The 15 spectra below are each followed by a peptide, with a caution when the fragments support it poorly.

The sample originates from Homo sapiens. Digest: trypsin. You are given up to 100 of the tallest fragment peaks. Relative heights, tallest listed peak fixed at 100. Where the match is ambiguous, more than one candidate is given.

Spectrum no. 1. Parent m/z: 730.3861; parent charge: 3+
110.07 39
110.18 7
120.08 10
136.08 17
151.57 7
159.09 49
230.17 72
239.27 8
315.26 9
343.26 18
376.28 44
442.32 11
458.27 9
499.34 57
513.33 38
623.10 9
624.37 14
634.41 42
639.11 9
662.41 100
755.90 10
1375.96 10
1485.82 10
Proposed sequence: [TMT6plex]-LVGYPPFWDEDQHK[TMT6plex] - highly likely, 90%
Modified residues: a TMT 6/10/11-plex tag on the N-terminus and a TMT 6/10/11-plex tag on K14 | Backbone bonds with an ion: 6 of 13 | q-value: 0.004
Interpreted peaks: y1 = 376.28 | y2 = 513.33 | b1 = 343.26 | b2 = 442.32 | b3 = 499.34 | b4 = 662.41 | y3-17 = 624.37 | a1 = 315.26 | a4 = 634.41 | imm. H = 110.07 | imm. F = 120.08 | imm. Y = 136.08 | imm. W = 159.09 | tag ion = 230.17

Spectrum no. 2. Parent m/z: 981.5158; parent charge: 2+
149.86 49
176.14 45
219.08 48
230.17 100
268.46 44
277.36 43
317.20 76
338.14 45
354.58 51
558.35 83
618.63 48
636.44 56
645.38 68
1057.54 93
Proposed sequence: [TMT6plex]-SLGASPYPNLSNQQTR - highly likely, 90%
Modified residues: a TMT 6/10/11-plex tag on the N-terminus | Backbone bonds with an ion: 4 of 15 | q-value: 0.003
Interpreted peaks: y9 = 1057.54 | b1 = 317.20 | b4 = 558.35 | b5 = 645.38 | tag ion = 230.17

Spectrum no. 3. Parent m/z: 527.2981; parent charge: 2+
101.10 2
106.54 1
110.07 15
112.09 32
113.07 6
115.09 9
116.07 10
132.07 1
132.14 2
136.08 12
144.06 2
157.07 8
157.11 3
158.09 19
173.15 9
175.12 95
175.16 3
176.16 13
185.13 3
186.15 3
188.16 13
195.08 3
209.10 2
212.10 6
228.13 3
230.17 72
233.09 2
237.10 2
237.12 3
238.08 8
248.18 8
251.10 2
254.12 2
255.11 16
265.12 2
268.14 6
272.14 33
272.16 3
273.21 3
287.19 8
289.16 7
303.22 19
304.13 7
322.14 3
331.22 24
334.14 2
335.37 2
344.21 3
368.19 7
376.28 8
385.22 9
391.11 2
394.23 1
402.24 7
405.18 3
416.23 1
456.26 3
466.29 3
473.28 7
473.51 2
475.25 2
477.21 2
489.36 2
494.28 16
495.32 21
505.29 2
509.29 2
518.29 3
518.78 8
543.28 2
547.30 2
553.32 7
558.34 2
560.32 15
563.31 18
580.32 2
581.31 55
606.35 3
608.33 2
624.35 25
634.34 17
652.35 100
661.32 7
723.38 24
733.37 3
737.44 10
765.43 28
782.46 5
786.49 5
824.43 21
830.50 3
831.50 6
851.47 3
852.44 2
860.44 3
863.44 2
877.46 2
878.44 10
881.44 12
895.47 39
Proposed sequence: [TMT6plex]-TYSALNR - almost certain, 99%
Modified residues: a TMT 6/10/11-plex tag on the N-terminus | Backbone bonds with an ion: 6 of 6 | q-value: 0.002
Interpreted peaks: y1 = 175.12 | y2 = 289.16 | y3 = 402.24 | y4 = 473.28 | y5 = 560.32 | y6 = 723.38 | b1 = 331.22 | b2 = 494.28 | b3 = 581.31 | b4 = 652.35 | b5 = 765.43 | y1-18 = 157.11 | y1-17 = 158.09 | y2-17 = 272.14 | y3-17 = 385.22 | y4-17 = 456.26 | y5-17 = 543.28 | b3-18 = 563.31 | b4-18 = 634.34 | a1 = 303.22 | a2 = 466.29 | a3 = 553.32 | a4 = 624.35 | a5 = 737.44 | p-18^2 = 518.29 | p-17^2 = 518.78 | int AL = 185.13 | int LN = 228.13 | int YS-18 = 233.09 | int YS = 251.10 | int SAL = 272.16 | int YSA-18 = 304.13 | int YSA = 322.14 | imm. R-17 = 112.09 | imm. Y = 136.08 | tag ion = 230.17

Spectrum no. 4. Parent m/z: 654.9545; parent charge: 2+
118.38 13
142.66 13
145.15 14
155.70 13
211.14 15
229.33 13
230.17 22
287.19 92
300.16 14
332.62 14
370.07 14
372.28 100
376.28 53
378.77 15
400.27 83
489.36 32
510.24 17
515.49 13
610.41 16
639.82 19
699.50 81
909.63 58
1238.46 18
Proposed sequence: [TMT6plex]-GIPLPLIK[TMT6plex] - almost certain, 99%
Modified residues: a TMT 6/10/11-plex tag on the N-terminus and a TMT 6/10/11-plex tag on K8 | Backbone bonds with an ion: 5 of 7 | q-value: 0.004
Interpreted peaks: y1 = 376.28 | y2 = 489.36 | y4 = 699.50 | y6 = 909.63 | b1 = 287.19 | b2 = 400.27 | a2 = 372.28 | int IP = 211.14 | tag ion = 230.17

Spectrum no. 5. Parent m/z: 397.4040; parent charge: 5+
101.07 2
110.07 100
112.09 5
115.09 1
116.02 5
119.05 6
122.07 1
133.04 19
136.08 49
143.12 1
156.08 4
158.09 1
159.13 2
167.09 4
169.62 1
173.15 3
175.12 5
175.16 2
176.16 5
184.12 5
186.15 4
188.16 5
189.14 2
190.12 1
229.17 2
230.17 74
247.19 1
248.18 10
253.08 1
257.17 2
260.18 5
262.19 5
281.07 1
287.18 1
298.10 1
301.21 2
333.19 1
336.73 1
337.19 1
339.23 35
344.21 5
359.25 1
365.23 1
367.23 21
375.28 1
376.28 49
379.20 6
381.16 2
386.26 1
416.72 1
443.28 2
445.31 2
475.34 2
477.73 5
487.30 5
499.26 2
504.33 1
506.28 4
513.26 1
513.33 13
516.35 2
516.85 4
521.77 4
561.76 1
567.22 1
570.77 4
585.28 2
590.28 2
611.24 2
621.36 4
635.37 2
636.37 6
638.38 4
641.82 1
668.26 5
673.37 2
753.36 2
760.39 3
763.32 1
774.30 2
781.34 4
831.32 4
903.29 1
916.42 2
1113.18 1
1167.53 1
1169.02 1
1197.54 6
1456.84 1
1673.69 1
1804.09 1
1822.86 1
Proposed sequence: [TMT6plex]-HYTEH[Carbamidomethyl]ADGLC[Carbamidomethyl]HK[TMT6plex] - more likely than not, 75% / another sequence or form - less likely, 25%
Interpreted peaks: y1 = 376.28 | y2 = 513.33 | y2^2 = 257.17 | y3 = 673.37 | y3^2 = 337.19 | b1 = 367.23 | b1^2 = 184.12 | b4 = 760.39 | b5^2 = 477.73 | b6^2 = 513.26 | b7^2 = 570.77 | b8 = 1197.54 | y1-17 = 359.25 | b7-18^2 = 561.76 | b8-18^2 = 590.28 | a1 = 339.23 | imm. H = 110.07 | imm. C(cam) = 133.04 | imm. Y = 136.08 | tag ion = 230.17

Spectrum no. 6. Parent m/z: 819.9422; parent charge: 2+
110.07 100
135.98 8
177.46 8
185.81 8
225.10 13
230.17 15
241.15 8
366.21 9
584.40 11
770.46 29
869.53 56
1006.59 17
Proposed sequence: [TMT6plex]-QILEGVHYLHSN - about even, 55% / another sequence or form - about even, 45%
Interpreted peaks: b3 = 584.40 | b5 = 770.46 | b6 = 869.53 | b7 = 1006.59 | int HS = 225.10 | imm. H = 110.07 | tag ion = 230.17

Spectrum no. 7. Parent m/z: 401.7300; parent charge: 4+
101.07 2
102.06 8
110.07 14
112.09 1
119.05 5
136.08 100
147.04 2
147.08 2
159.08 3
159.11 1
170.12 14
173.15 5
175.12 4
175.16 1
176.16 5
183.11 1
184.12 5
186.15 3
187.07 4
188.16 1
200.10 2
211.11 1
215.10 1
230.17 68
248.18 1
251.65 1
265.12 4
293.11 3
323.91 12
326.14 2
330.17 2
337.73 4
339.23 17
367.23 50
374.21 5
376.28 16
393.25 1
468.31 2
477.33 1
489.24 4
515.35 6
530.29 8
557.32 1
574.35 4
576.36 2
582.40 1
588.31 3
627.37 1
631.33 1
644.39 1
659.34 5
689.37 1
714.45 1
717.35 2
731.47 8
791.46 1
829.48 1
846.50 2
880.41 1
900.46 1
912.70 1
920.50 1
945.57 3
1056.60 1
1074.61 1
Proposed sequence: [TMT6plex]-HYEVDAQRK[TMT6plex] - almost certain, 99%
Modified residues: a TMT 6/10/11-plex tag on the N-terminus and a TMT 6/10/11-plex tag on K9 | Backbone bonds with an ion: 6 of 8 | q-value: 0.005
Interpreted peaks: y1 = 376.28 | y4 = 731.47 | y5 = 846.50 | y6 = 945.57 | y7 = 1074.61 | b1 = 367.23 | b1^2 = 184.12 | b2 = 530.29 | b3 = 659.34 | b3^2 = 330.17 | y2-17 = 515.35 | y4-17 = 714.45 | y5-17 = 829.48 | y7-18 = 1056.60 | a1 = 339.23 | a3 = 631.33 | int DA-28 = 159.08 | int DA = 187.07 | int AQ = 200.10 | int VD = 215.10 | int YE-28 = 265.12 | int YE = 293.11 | imm. Q = 101.07 | imm. E = 102.06 | imm. H = 110.07 | imm. R-17 = 112.09 | imm. Y = 136.08 | tag ion = 230.17

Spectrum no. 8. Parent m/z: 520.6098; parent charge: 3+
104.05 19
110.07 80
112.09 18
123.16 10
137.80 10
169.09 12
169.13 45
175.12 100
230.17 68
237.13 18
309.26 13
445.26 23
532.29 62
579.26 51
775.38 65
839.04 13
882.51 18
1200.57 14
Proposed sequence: [TMT6plex]-NTSPRPVSGMER - almost certain, 99%
Modified residues: a TMT 6/10/11-plex tag on the N-terminus | Backbone bonds with an ion: 6 of 11 | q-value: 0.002
Interpreted peaks: y1 = 175.12 | y5 = 579.26 | y7 = 775.38 | b2 = 445.26 | b3 = 532.29 | b6 = 882.51 | imm. M = 104.05 | imm. R-17 = 112.09 | tag ion = 230.17

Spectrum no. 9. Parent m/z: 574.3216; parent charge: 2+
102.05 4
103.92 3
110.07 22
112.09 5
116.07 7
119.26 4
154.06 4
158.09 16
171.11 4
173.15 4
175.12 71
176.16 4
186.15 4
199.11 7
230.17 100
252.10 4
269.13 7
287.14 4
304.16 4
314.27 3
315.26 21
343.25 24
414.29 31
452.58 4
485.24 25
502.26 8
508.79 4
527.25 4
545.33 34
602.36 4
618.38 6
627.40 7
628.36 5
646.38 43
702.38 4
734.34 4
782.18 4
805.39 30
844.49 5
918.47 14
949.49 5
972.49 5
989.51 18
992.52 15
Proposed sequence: [TMT6plex]-LAMTPTER - almost certain, 99%
Modified residues: a TMT 6/10/11-plex tag on the N-terminus | Backbone bonds with an ion: 6 of 7 | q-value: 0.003
Interpreted peaks: y1 = 175.12 | y2 = 304.16 | y4 = 502.26 | y7 = 805.39 | b1 = 343.25 | b2 = 414.29 | b3 = 545.33 | b4 = 646.38 | b6 = 844.49 | y1-17 = 158.09 | y2-17 = 287.14 | y4-17 = 485.24 | b4-18 = 628.36 | a1 = 315.26 | a4 = 618.38 | int TP-28 = 171.11 | int TP = 199.11 | imm. E = 102.05 | imm. R-17 = 112.09 | tag ion = 230.17

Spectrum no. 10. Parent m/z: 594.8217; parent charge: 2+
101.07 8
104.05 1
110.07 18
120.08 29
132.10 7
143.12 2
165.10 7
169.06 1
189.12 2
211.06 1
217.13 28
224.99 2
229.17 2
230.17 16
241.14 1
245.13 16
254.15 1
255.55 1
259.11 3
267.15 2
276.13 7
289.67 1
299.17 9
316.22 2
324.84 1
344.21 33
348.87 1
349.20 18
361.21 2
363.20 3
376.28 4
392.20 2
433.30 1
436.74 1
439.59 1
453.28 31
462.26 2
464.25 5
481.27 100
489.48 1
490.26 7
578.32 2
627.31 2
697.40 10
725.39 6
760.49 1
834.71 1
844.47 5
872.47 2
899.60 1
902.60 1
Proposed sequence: [TMT6plex]-NHPFFQGL - almost certain, 99%
Modified residues: a TMT 6/10/11-plex tag on the N-terminus | Backbone bonds with an ion: 7 of 7 | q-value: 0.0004
Interpreted peaks: y1 = 132.10 | y2 = 189.12 | y4 = 464.25 | b1 = 344.21 | b2 = 481.27 | b3 = 578.32 | b4 = 725.39 | b4^2 = 363.20 | b5 = 872.47 | b5^2 = 436.74 | y3-18 = 299.17 | a1 = 316.22 | a2 = 453.28 | a4 = 697.40 | a5 = 844.47 | int PF-28 = 217.13 | int PF = 245.13 | int FQ = 276.13 | int PFF = 392.20 | imm. Q = 101.07 | imm. H = 110.07 | imm. F = 120.08 | tag ion = 230.17

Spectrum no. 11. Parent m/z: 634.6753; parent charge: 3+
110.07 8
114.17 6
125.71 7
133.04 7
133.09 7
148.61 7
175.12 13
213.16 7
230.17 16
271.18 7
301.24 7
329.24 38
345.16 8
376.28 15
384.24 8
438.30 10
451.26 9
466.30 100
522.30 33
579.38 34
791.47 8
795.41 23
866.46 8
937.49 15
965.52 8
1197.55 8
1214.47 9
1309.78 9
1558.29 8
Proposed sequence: [TMT6plex]-VHLVGDDAAC[Carbamidomethyl]IAYIR - almost certain, 99%
Modified residues: a TMT 6/10/11-plex tag on the N-terminus and carbamidomethylation on C10 | Backbone bonds with an ion: 9 of 14 | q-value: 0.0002
Interpreted peaks: y1 = 175.12 | y3 = 451.26 | y4 = 522.30 | y6 = 795.41 | y7 = 866.46 | y8 = 937.49 | b1 = 329.24 | b2 = 466.30 | b3 = 579.38 | b7 = 965.52 | y2-17 = 271.18 | a1 = 301.24 | a2 = 438.30 | int LV = 213.16 | int AC[Carbamidomethyl]I = 345.16 | imm. H = 110.07 | imm. C(cam) = 133.04 | tag ion = 230.17

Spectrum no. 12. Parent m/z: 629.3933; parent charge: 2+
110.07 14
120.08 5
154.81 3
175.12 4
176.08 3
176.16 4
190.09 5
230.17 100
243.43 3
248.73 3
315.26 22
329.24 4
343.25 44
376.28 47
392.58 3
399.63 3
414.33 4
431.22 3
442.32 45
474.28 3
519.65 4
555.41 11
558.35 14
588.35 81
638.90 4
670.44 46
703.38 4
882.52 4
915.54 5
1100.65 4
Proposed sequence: [TMT6plex]-LVIDPDK[TMT6plex] - almost certain, 98%
Modified residues: a TMT 6/10/11-plex tag on the N-terminus and a TMT 6/10/11-plex tag on K7 | Backbone bonds with an ion: 5 of 6 | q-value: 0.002
Interpreted peaks: y1 = 376.28 | y3 = 588.35 | y4 = 703.38 | y6 = 915.54 | b1 = 343.25 | b2 = 442.32 | b3 = 555.41 | b4 = 670.44 | b6 = 882.52 | y2-17 = 474.28 | a1 = 315.26 | a2 = 414.33 | tag ion = 230.17

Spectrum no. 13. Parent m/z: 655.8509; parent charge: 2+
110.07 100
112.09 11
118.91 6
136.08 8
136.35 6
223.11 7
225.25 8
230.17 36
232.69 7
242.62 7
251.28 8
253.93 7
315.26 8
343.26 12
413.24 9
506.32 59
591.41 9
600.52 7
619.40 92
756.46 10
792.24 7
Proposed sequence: [TMT6plex]-IYIHSYNTA - highly likely, 95%
Modified residues: a TMT 6/10/11-plex tag on the N-terminus | Backbone bonds with an ion: 4 of 8 | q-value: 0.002
Interpreted peaks: b1 = 343.26 | b2 = 506.32 | b3 = 619.40 | b4 = 756.46 | b5-18^2 = 413.24 | a1 = 315.26 | a3 = 591.41 | imm. H = 110.07 | imm. Y = 136.08 | tag ion = 230.17

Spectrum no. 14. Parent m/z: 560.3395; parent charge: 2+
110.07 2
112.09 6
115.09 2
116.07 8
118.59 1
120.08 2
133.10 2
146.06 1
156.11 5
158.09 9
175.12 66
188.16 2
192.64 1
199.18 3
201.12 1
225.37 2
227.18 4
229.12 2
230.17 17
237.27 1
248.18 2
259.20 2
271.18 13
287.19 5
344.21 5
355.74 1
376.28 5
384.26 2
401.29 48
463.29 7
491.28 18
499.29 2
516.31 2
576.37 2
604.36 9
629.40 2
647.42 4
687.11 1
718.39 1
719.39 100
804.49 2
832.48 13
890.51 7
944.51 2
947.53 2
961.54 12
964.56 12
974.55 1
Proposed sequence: [TMT6plex]-GGFLDILR - almost certain, 99%
Modified residues: a TMT 6/10/11-plex tag on the N-terminus | Backbone bonds with an ion: 7 of 7 | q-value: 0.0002
Interpreted peaks: y1 = 175.12 | y3 = 401.29 | y4 = 516.31 | y5 = 629.40 | b1 = 287.19 | b2 = 344.21 | b3 = 491.28 | b4 = 604.36 | b5 = 719.39 | b6 = 832.48 | y1-17 = 158.09 | y2-17 = 271.18 | y3-17 = 384.26 | y4-17 = 499.29 | a1 = 259.20 | a3 = 463.29 | a4 = 576.37 | int IL-28 = 199.18 | int LD-28 = 201.12 | int IL = 227.18 | int LD = 229.12 | imm. R-17 = 112.09 | imm. F = 120.08 | tag ion = 230.17

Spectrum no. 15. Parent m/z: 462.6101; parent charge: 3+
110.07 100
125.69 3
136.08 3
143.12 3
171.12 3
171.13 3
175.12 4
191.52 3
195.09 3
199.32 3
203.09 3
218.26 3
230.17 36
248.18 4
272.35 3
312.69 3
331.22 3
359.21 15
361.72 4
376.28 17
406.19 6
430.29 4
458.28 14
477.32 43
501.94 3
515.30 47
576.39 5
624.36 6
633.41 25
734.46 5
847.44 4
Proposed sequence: [TMT6plex]-EVGHTGVTK[TMT6plex] - almost certain, 99%
Modified residues: a TMT 6/10/11-plex tag on the N-terminus and a TMT 6/10/11-plex tag on K9 | Backbone bonds with an ion: 8 of 8 | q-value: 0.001
Interpreted peaks: y1 = 376.28 | y2 = 477.32 | y3 = 576.39 | y4 = 633.41 | y5 = 734.46 | b1 = 359.21 | b2 = 458.28 | b3 = 515.30 | a1 = 331.22 | int GH = 195.09 | imm. H = 110.07 | tag ion = 230.17